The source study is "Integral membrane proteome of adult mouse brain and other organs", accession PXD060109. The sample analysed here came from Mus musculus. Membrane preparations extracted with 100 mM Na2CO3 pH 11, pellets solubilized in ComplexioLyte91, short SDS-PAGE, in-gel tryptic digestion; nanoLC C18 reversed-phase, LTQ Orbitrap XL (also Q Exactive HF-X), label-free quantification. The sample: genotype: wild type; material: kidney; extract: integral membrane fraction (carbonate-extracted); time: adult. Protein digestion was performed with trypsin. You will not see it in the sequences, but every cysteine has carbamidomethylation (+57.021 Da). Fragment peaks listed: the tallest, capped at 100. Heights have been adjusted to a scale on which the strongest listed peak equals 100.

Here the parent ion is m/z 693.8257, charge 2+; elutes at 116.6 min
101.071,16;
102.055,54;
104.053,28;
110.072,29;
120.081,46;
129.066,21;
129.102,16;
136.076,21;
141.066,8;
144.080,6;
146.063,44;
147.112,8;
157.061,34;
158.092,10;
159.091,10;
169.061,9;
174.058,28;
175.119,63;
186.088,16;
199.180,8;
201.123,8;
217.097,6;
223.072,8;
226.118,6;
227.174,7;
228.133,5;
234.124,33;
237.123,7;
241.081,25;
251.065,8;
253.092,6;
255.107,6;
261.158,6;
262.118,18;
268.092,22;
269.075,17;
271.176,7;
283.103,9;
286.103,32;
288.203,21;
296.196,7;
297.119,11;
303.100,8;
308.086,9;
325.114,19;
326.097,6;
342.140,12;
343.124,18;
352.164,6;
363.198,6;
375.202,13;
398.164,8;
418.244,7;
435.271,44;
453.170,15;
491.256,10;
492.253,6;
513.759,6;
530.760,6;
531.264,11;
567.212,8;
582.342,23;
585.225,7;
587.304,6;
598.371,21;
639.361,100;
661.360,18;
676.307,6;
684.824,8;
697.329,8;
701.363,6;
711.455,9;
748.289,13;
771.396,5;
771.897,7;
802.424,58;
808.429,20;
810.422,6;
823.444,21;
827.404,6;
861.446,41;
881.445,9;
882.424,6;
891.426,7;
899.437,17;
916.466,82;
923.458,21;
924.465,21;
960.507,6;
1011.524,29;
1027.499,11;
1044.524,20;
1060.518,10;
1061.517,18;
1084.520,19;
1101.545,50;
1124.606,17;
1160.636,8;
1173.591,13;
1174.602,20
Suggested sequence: [Formyl]-QEGQNYGFFLR
Estimated confidence: 75%
Peak labels: y1 +R = 175.119, y2 +L = 288.203, y3 +F = 435.271, y4 +F = 582.342, y5 +G = 639.361, y6 +Y = 802.424, y7 +N = 916.466, y8 +Q = 1044.524, y9 +G = 1101.545, b1 +[Formyl]-Q = 157.061, b2 +E = 286.103, b3 +G = 343.124, b5 +QN = 585.225, b6 +Y = 748.289, y1-17 = 158.092, y2-17 = 271.176, y3-17 = 418.244, y7-17 = 899.437, y8-17 = 1027.499, y9-17 = 1084.520, b2-18 = 268.092, b2-17 = 269.075, b3-18 = 325.114, b3-17 = 326.097, b4-18 = 453.170, b5-18 = 567.212, a1 = 129.066, prec-18^2 = 684.824, internal GQ = 186.088, internal FL = 261.158, internal GFF = 352.164, imm Q = 101.071, imm E = 102.055, imm F = 120.081, imm Y = 136.076